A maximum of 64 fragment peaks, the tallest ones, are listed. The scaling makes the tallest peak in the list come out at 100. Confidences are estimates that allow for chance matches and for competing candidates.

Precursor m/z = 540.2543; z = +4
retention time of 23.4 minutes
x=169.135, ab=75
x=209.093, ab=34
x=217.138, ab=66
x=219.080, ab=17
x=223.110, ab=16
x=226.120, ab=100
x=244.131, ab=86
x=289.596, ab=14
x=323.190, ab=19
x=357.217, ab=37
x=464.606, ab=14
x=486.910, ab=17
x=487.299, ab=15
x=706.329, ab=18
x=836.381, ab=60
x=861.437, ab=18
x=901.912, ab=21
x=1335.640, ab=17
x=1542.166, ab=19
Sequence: DKIMN(+0.98)GSHYSYSENRVEK
Confidence in the match: likely, 75%
Neutral mass: 2156.988 Da
Assigned peaks:
b2-H2O+ 226.12
b2+ 244.13
y5++ 323.19
b3+ 357.22
y11++ 706.33
y7+ 861.44

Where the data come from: Protein digestion was performed with trypsin. Acquired on Q Exactive HF.